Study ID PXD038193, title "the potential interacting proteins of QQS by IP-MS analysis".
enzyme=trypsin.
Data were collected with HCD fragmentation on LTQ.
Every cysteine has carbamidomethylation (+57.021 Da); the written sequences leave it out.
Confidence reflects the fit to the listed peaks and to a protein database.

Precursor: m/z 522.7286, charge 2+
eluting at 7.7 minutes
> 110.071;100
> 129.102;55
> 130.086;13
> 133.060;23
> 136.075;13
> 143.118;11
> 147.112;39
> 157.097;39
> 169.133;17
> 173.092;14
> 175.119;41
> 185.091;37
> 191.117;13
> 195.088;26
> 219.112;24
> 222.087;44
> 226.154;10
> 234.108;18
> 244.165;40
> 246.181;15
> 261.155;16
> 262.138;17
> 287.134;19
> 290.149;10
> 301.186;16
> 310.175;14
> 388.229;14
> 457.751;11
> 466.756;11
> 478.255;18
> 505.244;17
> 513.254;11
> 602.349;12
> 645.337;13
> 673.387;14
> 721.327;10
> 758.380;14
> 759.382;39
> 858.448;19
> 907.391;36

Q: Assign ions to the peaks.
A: 110.071 is imm. H | 175.119 is y1 | 195.088 is b2 | 388.229 is y3 | 721.327 is y6 | 907.391 is y8

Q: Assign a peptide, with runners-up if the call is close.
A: HGESMDNVR
Match probability: 99%

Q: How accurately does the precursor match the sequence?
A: Error in ppm: -2.7 (calculated m/z 522.7300).

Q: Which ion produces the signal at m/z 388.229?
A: m/z 388.229 is y3: the last 3 residues (NVR), charge 1+.

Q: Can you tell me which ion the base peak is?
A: That's imm. H at m/z 110.071, in other words the immonium ion of histidine.